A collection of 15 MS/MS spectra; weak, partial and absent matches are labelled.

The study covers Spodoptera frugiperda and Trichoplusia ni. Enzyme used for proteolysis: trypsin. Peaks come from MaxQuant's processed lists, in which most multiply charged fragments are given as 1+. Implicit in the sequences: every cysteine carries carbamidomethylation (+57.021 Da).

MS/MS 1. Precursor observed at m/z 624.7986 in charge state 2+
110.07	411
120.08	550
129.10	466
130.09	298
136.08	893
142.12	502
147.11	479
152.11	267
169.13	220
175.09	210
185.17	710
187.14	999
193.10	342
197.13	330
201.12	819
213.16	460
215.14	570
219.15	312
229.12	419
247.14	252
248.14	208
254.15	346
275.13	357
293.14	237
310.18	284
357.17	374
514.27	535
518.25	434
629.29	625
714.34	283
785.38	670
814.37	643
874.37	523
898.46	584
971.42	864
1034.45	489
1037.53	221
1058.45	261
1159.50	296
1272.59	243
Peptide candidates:
1) LTGYGQN(+0.98)GFYK [0.99]
PTMs: deamidation on N7
Chemical formula: C58H81N13O18
Backbone bonds with an ion: 6 of 10
Neutral mass: 1247.583 Da
Peaks accounted for: y1 = 147.11 | y2 = 310.18 | y4 = 514.27 | y5 = 629.29 | y7 = 814.37 | b2 = 215.14 | y1-18 = 129.10 | y1-17 = 130.09 | b2-18 = 197.13 | b3-18 = 254.15 | a2 = 187.14 | immonium F = 120.08 | immonium Y = 136.08

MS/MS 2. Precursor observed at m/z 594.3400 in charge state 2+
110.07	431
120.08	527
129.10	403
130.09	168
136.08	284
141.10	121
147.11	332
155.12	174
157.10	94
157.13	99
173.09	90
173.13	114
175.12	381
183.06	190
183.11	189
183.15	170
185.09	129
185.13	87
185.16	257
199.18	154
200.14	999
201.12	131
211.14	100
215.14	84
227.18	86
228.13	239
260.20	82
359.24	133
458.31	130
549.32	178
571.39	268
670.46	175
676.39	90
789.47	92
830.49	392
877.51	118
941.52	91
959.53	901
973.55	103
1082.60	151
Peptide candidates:
1) NIECVLVALR isolated at M+1 [0.90]
PTMs: only the fixed ones
Chemical formula: C51H91N15O15S
Backbone bonds with an ion: 7 of 9
Neutral mass: 1186.665 Da (M+1 peak)
Peaks accounted for: y1 = 175.12 | y3 = 359.24 | y4 = 458.31 | y5 = 571.39 | y6 = 670.46 | y7 = 830.49 | y8 = 959.53 | b2 = 228.13 | y8-18 = 941.52 | a2 = 200.14 | int. AL-28 = 157.13 | int. AL = 185.13

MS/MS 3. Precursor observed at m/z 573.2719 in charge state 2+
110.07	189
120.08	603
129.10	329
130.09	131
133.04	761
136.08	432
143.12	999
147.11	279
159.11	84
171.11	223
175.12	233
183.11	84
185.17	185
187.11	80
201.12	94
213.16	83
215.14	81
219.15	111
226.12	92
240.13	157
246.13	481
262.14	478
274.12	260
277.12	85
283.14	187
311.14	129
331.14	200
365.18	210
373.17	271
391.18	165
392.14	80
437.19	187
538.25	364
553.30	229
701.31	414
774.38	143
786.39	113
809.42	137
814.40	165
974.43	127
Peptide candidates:
1) GLCLYFEDK isolated at M+1 [0.99]
PTMs: only the fixed ones
Chemical formula: C52H77N11O16S
Backbone bonds with an ion: 7 of 8
Neutral mass: 1144.529 Da (M+1 peak)
Peaks accounted for: y1 = 147.11 | y2 = 262.14 | y3 = 391.18 | y4 = 538.25 | y5 = 701.31 | y6 = 814.40 | y7 = 974.43 | b2 = 171.11 | b3 = 331.14 | y1-18 = 129.10 | y1-17 = 130.09 | y3-18 = 373.17 | a2 = 143.12 | int. LC-28 = 246.13 | int. LC = 274.12 | int. FE = 277.12 | int. YF-28 = 283.14 | int. YF = 311.14 | int. FED = 392.14 | int. CLY = 437.19 | immonium F = 120.08 | immonium C(cam) = 133.04 | immonium Y = 136.08

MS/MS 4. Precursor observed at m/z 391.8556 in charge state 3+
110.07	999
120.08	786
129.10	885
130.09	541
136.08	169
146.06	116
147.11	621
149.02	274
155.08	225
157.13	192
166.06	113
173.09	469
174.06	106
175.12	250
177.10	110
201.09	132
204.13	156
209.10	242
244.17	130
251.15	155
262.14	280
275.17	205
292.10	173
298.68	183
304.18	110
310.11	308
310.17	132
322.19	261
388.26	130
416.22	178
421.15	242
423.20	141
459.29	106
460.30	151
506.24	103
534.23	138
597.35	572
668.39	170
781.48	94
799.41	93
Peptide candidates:
1) AEGDHLVW(+3.99)DK [0.25]
Neutral mass: 1172.545 Da
Peaks accounted for: y1 = 147.11 | y2 = 262.14 | b2 = 201.09 | y1-18 = 129.10 | y1-17 = 130.09 | a2 = 173.09 | int. GDH = 310.11 | int. GDHL = 423.20 | immonium H = 110.07

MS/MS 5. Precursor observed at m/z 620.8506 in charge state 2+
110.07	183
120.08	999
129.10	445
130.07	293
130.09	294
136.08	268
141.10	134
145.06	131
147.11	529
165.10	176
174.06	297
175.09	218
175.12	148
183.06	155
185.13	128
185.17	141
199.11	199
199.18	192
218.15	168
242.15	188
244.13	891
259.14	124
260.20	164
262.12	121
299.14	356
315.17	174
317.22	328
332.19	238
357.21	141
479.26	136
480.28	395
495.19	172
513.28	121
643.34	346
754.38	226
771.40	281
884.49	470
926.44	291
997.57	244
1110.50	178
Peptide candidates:
1) SGVLLQYYGLK [0.99]
PTMs: none
Chemical formula: C59H93N13O16
Backbone bonds with an ion: 9 of 10
Neutral mass: 1239.687 Da
Peaks accounted for: y1 = 147.11 | y2 = 260.20 | y3 = 317.22 | y4 = 480.28 | y5 = 643.34 | y6 = 771.40 | y7 = 884.49 | y8 = 997.57 | b2 = 145.06 | b3 = 244.13 | b4 = 357.21 | y1-18 = 129.10 | y1-17 = 130.09 | y6-17 = 754.38 | int. LQ = 242.15 | immonium Y = 136.08

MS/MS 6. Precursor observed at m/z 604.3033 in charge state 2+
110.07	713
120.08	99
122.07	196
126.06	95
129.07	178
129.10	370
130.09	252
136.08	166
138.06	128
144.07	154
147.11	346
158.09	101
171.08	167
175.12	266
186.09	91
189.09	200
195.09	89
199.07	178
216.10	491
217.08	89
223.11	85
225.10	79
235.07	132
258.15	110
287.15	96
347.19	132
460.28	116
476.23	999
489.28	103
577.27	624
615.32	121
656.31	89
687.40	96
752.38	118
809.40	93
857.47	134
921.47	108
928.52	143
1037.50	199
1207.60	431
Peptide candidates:
1) TNASM(+15.99)VQLAEK [0.99]
PTMs: oxidation on M5
Chemical formula: C49H86N14O19S
Backbone bonds with an ion: 6 of 10
Neutral mass: 1206.592 Da
Peaks accounted for: y1 = 147.11 | y3 = 347.19 | y4 = 460.28 | y6 = 687.40 | y8 = 921.47 | b2 = 216.10 | y1-18 = 129.10 | y1-17 = 130.09 | y2-18 = 258.15 | y8-64 = 857.47 | y9-64 = 928.52 | b2-17 = 199.07 | p = 1207.60

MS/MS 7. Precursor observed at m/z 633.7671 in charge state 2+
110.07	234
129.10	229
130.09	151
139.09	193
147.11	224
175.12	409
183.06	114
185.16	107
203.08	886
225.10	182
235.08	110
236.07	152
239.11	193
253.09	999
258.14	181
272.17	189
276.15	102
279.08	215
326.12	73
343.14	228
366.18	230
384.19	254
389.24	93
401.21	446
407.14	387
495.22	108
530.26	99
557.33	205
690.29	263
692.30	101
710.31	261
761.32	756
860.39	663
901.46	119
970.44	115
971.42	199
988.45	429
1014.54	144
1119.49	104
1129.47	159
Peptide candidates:
1) M(+15.99)MQVACEPER [0.90]
2) MM(+15.99)QVACEPER [0.05]
PTMs: oxidation on M1
Chemical formula: C49H83N15O18S3
Backbone bonds with an ion: 8 of 9
Neutral mass: 1265.520 Da
Peaks accounted for, assuming the first: y1 = 175.12 | y3 = 401.21 | y4 = 530.26 | y5 = 690.29 | y6 = 761.32 | y7 = 860.39 | y8 = 988.45 | y9 = 1119.49 | b2 = 279.08 | b3 = 407.14 | y3-17 = 384.19 | y8-18 = 970.44 | y8-17 = 971.42 | b3-64 = 343.14

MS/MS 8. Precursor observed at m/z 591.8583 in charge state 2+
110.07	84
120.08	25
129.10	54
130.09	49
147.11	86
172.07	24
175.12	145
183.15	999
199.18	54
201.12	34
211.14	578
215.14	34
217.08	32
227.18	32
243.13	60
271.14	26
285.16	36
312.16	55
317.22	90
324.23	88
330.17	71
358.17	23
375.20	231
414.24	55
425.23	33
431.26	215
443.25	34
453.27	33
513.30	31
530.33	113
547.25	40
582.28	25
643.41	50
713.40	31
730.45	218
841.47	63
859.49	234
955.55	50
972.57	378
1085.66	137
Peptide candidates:
1) PLLESLVNGLK [0.99]
PTMs: none
Chemical formula: C54H95N13O16
Backbone bonds with an ion: 9 of 10
Neutral mass: 1181.702 Da
Peaks accounted for: y1 = 147.11 | y3 = 317.22 | y4 = 431.26 | y5 = 530.33 | y6 = 643.41 | y7 = 730.45 | y8 = 859.49 | y9 = 972.57 | y10 = 1085.66 | b2 = 211.14 | b3 = 324.23 | b4 = 453.27 | y1-18 = 129.10 | y1-17 = 130.09 | y4-17 = 414.24 | y5-17 = 513.30 | y8-18 = 841.47 | y9-17 = 955.55 | a2 = 183.15 | int. NG = 172.07 | int. LL-28 = 199.18 | int. SL = 201.12 | int. LE-28 = 215.14 | int. ES = 217.08 | int. LL = 227.18 | int. LE = 243.13 | int. VNG = 271.14 | int. NGL = 285.16 | int. LES-18 = 312.16 | int. LES = 330.17 | int. LLES = 443.25

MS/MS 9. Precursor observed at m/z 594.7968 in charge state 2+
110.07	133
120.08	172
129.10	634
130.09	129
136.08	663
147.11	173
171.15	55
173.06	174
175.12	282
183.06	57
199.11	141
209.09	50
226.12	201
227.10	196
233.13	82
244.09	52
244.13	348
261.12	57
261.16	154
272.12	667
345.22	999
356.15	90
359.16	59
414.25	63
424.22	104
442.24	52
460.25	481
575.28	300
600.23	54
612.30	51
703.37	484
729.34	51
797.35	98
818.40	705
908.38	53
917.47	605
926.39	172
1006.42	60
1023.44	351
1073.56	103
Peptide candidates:
1) DGVVDKDN(+0.98)GIR [0.99]
PTMs: deamidation on N8
Chemical formula: C48H81N15O20
Backbone bonds with an ion: 9 of 10
Neutral mass: 1187.579 Da
Peaks accounted for: y1 = 175.12 | y3 = 345.22 | y4 = 460.25 | y5 = 575.28 | y6 = 703.37 | y7 = 818.40 | y8 = 917.47 | y10 = 1073.56 | b2 = 173.06 | b3 = 272.12 | b7 = 729.34 | y4-18 = 442.24 | a3 = 244.13 | int. DKD = 359.16

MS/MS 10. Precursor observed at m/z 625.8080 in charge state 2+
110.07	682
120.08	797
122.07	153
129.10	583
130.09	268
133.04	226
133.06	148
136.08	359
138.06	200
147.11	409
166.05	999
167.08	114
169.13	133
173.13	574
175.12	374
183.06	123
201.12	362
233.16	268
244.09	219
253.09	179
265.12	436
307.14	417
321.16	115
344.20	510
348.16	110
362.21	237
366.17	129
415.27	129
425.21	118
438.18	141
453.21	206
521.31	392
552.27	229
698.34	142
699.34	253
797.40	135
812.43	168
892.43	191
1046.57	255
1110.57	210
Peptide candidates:
1) SLDHVFLMCK isolated at M+1 [0.99]
PTMs: only the fixed ones
Chemical formula: C55H88N14O15S2
Backbone bonds with an ion: 7 of 9
Neutral mass: 1249.601 Da (M+1 peak)
Peaks accounted for: y1 = 147.11 | y2 = 307.14 | y3 = 438.18 | y5 = 698.34 | y6 = 797.40 | b2 = 201.12 | b4 = 453.21 | b5 = 552.27 | b6 = 699.34 | b7 = 812.43 | y1-18 = 129.10 | y1-17 = 130.09 | a2 = 173.13 | a4 = 425.21 | int. DH = 253.09 | immonium H = 110.07 | immonium F = 120.08 | immonium C(cam) = 133.04

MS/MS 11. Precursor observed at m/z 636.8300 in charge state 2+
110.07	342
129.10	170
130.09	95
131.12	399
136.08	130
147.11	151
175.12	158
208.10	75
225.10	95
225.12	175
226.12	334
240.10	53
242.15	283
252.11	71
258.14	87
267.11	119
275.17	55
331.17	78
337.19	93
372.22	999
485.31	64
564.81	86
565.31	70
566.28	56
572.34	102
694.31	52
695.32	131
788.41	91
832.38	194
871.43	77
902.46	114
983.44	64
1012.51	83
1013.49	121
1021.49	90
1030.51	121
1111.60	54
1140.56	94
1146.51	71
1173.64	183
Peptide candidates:
1) LQQNSESLPQK isolated at M+1 [0.90]
PTMs: none
Chemical formula: C53H90N16O20
Backbone bonds with an ion: 8 of 10
Neutral mass: 1271.645 Da (M+1 peak)
Peaks accounted for: y1 = 147.11 | y2 = 275.17 | y3 = 372.22 | y4 = 485.31 | y5 = 572.34 | y7 = 788.41 | y8 = 902.46 | y9 = 1030.51 | b2 = 242.15 | y1-18 = 129.10 | y1-17 = 130.09 | y2-17 = 258.14 | y9-18 = 1012.51 | y9-17 = 1013.49 | y10-18 = 1140.56 | b2-17 = 225.12 | int. PQ = 226.12

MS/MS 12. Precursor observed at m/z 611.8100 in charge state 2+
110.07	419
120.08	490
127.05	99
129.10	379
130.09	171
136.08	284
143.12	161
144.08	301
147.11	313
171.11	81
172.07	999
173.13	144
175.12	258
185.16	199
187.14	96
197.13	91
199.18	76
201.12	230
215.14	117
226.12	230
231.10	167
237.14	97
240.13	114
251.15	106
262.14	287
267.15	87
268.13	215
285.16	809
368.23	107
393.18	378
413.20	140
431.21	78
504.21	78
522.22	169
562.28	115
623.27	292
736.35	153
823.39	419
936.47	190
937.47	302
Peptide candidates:
1) NGILSLTEMDK isolated at M+2 [0.90]
PTMs: none
Chemical formula: C51H89N13O19S
Backbone bonds with an ion: 9 of 10
Neutral mass: 1221.605 Da (M+2 peak)
Peaks accounted for: y1 = 147.11 | y2 = 262.14 | y3 = 393.18 | y4 = 522.22 | y5 = 623.27 | y6 = 736.35 | y7 = 823.39 | y8 = 936.47 | b2 = 172.07 | b3 = 285.16 | y1-18 = 129.10 | y1-17 = 130.09 | y4-18 = 504.21 | b3-18 = 267.15 | b3-17 = 268.13 | a2 = 144.08 | int. GI-28 = 143.12 | int. GI = 171.11 | int. LS-28 = 173.13 | int. LT-28 = 187.14 | int. LT-18 = 197.13 | int. LS = 201.12 | int. LT = 215.14 | int. TE = 231.10 | int. SLTE = 431.21 | y8 M+1 = 937.47

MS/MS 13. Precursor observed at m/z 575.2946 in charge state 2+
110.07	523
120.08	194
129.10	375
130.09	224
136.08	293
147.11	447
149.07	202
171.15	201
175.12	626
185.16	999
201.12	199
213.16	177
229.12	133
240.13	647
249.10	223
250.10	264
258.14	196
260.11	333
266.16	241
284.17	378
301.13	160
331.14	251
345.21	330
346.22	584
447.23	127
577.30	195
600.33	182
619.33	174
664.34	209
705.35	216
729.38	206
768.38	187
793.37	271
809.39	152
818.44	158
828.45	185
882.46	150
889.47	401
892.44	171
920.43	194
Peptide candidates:
1) MQAIQSTVDR isolated at M+1 [0.90]
PTMs: none
Chemical formula: C46H81N15O17S
Backbone bonds with an ion: 5 of 9
Neutral mass: 1148.575 Da (M+1 peak)
Peaks accounted for: y1 = 175.12 | y5 = 577.30 | y6 = 705.35 | y7 = 818.44 | y8 = 889.47 | b2 = 260.11 | b3 = 331.14

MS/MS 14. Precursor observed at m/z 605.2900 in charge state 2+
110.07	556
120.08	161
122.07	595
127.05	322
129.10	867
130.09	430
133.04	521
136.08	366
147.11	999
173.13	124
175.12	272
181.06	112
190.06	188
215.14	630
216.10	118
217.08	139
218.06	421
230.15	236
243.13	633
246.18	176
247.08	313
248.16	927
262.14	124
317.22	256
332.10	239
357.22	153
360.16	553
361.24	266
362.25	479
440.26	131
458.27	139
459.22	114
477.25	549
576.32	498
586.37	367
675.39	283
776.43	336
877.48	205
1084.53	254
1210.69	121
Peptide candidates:
1) CGNTTVVCGIK isolated at M+1 [0.90]
PTMs: only the fixed ones
Chemical formula: C48H85N15O17S2
Backbone bonds with an ion: 8 of 10
Neutral mass: 1208.565 Da (M+1 peak)
Peaks accounted for: y1 = 147.11 | y3 = 317.22 | y4 = 477.25 | y5 = 576.32 | y6 = 675.39 | y7 = 776.43 | y8 = 877.48 | b2 = 218.06 | b3 = 332.10 | y1-18 = 129.10 | y1-17 = 130.09 | a1 = 133.04 | a2 = 190.06

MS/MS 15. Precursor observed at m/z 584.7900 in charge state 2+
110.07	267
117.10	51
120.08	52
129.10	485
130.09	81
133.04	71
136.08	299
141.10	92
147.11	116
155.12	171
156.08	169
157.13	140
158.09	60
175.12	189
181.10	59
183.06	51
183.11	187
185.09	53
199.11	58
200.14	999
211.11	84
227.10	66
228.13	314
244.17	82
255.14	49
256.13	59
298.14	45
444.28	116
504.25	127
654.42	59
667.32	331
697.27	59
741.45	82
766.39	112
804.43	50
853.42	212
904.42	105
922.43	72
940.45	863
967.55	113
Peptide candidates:
1) NISSVYSNAGR isolated at M+1 [0.90]
PTMs: none
Chemical formula: C48H78N16O18
Backbone bonds with an ion: 6 of 10
Neutral mass: 1167.565 Da (M+1 peak)
Peaks accounted for: y1 = 175.12 | y5 = 504.25 | y6 = 667.32 | y7 = 766.39 | y8 = 853.42 | y9 = 940.45 | b2 = 228.13 | y1-17 = 158.09 | y9-18 = 922.43 | b2-17 = 211.11 | b3-17 = 298.14 | a2 = 200.14 | immonium Y = 136.08